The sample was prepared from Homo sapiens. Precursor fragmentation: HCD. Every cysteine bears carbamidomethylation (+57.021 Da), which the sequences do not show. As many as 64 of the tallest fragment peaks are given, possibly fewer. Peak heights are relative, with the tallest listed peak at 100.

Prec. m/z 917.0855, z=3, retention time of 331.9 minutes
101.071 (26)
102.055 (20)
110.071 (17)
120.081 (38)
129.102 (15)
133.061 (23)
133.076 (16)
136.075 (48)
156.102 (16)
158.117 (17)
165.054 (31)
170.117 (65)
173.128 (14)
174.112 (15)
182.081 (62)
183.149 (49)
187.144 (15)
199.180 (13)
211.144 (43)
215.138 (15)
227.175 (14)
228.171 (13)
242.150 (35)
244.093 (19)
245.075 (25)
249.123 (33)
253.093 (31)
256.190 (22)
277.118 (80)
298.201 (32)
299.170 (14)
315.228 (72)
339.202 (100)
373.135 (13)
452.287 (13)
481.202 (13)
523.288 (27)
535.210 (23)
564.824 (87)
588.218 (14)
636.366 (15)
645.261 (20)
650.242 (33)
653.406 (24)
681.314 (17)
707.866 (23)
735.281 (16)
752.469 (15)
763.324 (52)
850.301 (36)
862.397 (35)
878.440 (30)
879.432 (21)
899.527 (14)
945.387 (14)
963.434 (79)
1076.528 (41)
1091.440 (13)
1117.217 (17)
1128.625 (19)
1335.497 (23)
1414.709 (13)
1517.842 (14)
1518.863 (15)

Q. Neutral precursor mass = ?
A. Neutral mass: 2748.235 Da; formula: (m/z − 1.00728) × 3.

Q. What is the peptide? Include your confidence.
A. FEVDDEDLQDEPLQITVLDHDTY (99%)

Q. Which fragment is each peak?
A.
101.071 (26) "imm. Q"
102.055 (20) "imm. E"
110.071 (17) "imm. H"
120.081 (38) "imm. F"
129.102 (15) "unknown"
133.061 (23) "unknown"
133.076 (16) "unknown"
136.075 (48) "imm. Y"
156.102 (16) "unknown"
158.117 (17) "unknown"
165.054 (31) "unknown"
170.117 (65) "unknown"
173.128 (14) "unknown"
174.112 (15) "unknown"
182.081 (62) "y1"
183.149 (49) "unknown"
187.144 (15) "unknown"
199.180 (13) "unknown"
211.144 (43) "unknown"
215.138 (15) "unknown"
227.175 (14) "unknown"
228.171 (13) "unknown"
242.150 (35) "unknown"
244.093 (19) "unknown"
245.075 (25) "unknown"
249.123 (33) "a2"
253.093 (31) "unknown"
256.190 (22) "unknown"
277.118 (80) "b2"
298.201 (32) "unknown"
299.170 (14) "unknown"
315.228 (72) "unknown"
339.202 (100) "internal PLQ"
373.135 (13) "internal QDE"
452.287 (13) "internal PLQI"
481.202 (13) "internal LDHD"
523.288 (27) "unknown"
535.210 (23) "y4"
564.824 (87) "unknown"
588.218 (14) "unknown"
636.366 (15) "unknown"
645.261 (20) "unknown"
650.242 (33) "y5"
653.406 (24) "unknown"
681.314 (17) "unknown"
707.866 (23) "y12++"
735.281 (16) "b6"
752.469 (15) "unknown"
763.324 (52) "y6"
850.301 (36) "b7"
862.397 (35) "y7"
878.440 (30) "unknown"
879.432 (21) "unknown"
899.527 (14) "unknown"
945.387 (14) "b8-H2O"
963.434 (79) "y8"
1076.528 (41) "y9"
1091.440 (13) "b9"
1117.217 (17) "unknown"
1128.625 (19) "unknown"
1335.497 (23) "b11"
1414.709 (13) "y12"
1517.842 (14) "unknown"
1518.863 (15) "unknown"

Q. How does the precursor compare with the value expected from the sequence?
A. Against the calculated m/z of 917.0836, the error is +2.1 ppm.

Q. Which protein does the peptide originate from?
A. C2 domain-containing protein 5 (C2CD5, Q86YS7), residues 58 to 80.

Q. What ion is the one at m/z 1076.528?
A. The m/z 1076.528 peak is y9, meaning the last 9 residues (ITVLDHDTY), charge 1+.